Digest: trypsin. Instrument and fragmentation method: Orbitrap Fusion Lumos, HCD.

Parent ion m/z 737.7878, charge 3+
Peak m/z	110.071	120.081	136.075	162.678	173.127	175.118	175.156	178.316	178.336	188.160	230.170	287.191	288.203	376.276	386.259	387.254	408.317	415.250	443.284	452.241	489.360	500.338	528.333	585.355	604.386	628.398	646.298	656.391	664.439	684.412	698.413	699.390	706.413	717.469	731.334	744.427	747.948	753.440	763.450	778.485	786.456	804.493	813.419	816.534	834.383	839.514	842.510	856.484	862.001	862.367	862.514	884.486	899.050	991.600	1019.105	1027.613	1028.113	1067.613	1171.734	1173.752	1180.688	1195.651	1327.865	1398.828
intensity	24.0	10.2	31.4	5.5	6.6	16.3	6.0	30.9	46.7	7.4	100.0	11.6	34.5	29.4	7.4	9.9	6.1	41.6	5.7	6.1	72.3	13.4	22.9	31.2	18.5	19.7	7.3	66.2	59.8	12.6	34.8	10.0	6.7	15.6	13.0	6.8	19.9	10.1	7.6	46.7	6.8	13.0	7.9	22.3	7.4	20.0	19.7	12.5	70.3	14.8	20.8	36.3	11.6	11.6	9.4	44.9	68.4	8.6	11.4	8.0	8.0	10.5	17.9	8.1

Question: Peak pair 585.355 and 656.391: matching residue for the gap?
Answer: Peak-to-peak difference 71.036; matches alanine (A), residue mass 71.037.

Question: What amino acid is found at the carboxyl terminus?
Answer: K = lysine.

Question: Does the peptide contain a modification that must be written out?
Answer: Yes. To report: a TMT 6/10/11-plex tag on the N-terminus, a TMT 6/10/11-plex tag on K10 and a TMT 6/10/11-plex tag on K15.

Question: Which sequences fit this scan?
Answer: (+229.16)-GQIGAPMPGK(+229.16)VIDIK(+229.16)
Reliability: 0.99

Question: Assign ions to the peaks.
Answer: 230.170 -> intact tag | 287.191 -> b1 | 376.276 -> y1 | 387.254 -> a2 | 415.250 -> b2 | 489.360 -> y2 | 500.338 -> a3 | 528.333 -> b3 | 585.355 -> b4 | 604.386 -> y3 | 628.398 -> a5 | 656.391 -> b5 | 664.439 -> y8^2 | 698.413 -> b10^2 | 717.469 -> y4 | 747.948 -> b11^2 | 753.440 -> b6 | 778.485 -> y10^2 | 804.493 -> b12^2 | 816.534 -> y5 | 839.514 -> int PGK(+229.16)VID | 842.510 -> y12^2 | 856.484 -> a7 | 862.001 -> b13^2 | 884.486 -> b7 | 899.050 -> y13^2 | 1327.865 -> y8